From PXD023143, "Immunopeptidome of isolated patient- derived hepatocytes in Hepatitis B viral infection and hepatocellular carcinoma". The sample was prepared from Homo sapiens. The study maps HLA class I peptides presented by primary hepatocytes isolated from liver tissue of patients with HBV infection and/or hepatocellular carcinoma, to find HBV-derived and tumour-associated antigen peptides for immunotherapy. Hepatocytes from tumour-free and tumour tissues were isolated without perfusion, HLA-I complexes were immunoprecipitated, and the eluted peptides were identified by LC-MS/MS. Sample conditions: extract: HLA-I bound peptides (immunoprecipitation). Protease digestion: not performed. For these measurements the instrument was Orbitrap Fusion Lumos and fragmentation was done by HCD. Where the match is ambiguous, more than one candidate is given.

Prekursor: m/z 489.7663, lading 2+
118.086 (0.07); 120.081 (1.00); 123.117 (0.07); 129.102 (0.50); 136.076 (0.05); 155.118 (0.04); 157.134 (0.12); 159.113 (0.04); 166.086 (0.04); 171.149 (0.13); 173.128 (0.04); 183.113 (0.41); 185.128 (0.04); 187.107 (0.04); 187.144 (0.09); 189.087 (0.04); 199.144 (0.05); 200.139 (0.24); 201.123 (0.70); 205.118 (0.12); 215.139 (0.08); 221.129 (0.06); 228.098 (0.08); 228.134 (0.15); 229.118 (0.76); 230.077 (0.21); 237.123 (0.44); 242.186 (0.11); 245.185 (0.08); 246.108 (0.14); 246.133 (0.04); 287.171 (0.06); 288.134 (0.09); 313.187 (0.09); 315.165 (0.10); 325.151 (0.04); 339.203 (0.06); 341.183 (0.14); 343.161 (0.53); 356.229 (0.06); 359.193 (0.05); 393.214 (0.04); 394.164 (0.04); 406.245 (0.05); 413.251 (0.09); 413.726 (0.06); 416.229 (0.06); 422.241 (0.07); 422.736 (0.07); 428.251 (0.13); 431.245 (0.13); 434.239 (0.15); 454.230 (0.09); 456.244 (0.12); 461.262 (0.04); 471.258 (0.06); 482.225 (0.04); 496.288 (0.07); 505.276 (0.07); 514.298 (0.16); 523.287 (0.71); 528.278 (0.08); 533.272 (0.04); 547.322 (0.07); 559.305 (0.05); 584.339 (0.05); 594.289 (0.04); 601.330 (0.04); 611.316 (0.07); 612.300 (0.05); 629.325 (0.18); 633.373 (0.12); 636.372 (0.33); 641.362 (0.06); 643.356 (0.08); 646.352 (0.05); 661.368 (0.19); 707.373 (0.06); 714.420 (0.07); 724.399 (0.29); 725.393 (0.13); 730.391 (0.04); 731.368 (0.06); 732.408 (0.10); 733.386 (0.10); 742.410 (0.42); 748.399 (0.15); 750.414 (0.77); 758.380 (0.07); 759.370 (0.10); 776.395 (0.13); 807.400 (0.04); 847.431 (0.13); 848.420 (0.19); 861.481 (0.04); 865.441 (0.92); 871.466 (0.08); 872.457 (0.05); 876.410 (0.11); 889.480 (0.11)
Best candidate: LDNLKGTFA
ID confidence: 0.99
PTMs: none; Molecular formula: C44H71N11O14; Calculated mass: 977.5182 Da; Mass error: -0.2 ppm; Bond coverage: 8 of 8; Protein's organism: Homo sapiens; Residues whose order the peaks leave open: none
What each peak is:
120.081	immonium F
200.139	int(NL-CO)
201.123	a2
228.134	int(NL)
229.118	b2
230.077	int(DN)
237.123	y2
242.186	int(LK)
287.171	int(KGT)
315.165	a3
325.151	b3-H2O
343.161	b3
356.229	int(NLK)
413.251	int(NLKG)
428.251	a4
434.239	int(KGTF)
456.244	b4
471.258	int(DNLK)
505.276	y5-H2O
523.287	y5
584.339	b5
636.372	y6
641.362	b6
724.399	b7-H2O
732.408	y7-H2O
733.386	y7-NH3
742.410	b7
750.414	y7
847.431	y8-H2O
848.420	y8-NH3
861.481	a8
865.441	y8
871.466	b8-H2O
872.457	b8-NH3
889.480	b8